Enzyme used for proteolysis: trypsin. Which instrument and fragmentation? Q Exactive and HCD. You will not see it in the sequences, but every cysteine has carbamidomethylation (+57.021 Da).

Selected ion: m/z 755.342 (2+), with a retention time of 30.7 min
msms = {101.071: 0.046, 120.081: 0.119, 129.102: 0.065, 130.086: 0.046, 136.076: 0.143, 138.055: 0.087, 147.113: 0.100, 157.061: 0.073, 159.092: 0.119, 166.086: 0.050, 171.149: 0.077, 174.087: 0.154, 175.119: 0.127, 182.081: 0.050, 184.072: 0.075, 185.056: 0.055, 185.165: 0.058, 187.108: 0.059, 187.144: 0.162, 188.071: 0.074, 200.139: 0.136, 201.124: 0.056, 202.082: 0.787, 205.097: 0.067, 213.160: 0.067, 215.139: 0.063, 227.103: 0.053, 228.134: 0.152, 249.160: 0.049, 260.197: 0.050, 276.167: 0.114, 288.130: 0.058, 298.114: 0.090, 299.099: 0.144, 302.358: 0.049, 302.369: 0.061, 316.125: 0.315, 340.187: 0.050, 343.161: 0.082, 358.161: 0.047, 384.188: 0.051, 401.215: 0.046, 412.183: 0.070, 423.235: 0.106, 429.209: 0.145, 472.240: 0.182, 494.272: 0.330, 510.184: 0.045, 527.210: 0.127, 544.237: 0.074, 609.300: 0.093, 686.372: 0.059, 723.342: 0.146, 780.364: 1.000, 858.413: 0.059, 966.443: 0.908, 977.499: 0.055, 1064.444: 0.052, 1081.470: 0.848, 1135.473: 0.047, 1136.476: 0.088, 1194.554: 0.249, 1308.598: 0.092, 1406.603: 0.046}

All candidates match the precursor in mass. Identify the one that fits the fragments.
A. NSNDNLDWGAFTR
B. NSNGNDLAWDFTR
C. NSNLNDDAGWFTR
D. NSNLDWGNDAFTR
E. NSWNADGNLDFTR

Option D. Matched b and y ion counts: 8 for A, 7 for B, 9 for C, 15 for D and 5 for E.

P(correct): 99%
Fragment matches:
- y1, 175.119
- y2, 276.167
- y3, 423.235
- y4, 494.272
- y5, 609.300
- y6, 723.342
- y7, 780.364
- y8, 966.443
- y9, 1081.470
- y10, 1194.554
- y11, 1308.598
- b2, 202.082
- b3, 316.125
- b4, 429.209
- b5, 544.237
- y9-NH3, 1064.444
- b2-H2O, 184.072
- b2-NH3, 185.056
- b3-H2O, 298.114
- b3-NH3, 299.099
- b4-NH3, 412.183
- b5-NH3, 527.210
- a2, 174.087
- a3, 288.130
- a4, 401.215
- internal NL-CO, 200.139
- internal NL, 228.134
- internal NLD, 343.161
- immonium F, 120.081
- immonium W, 159.092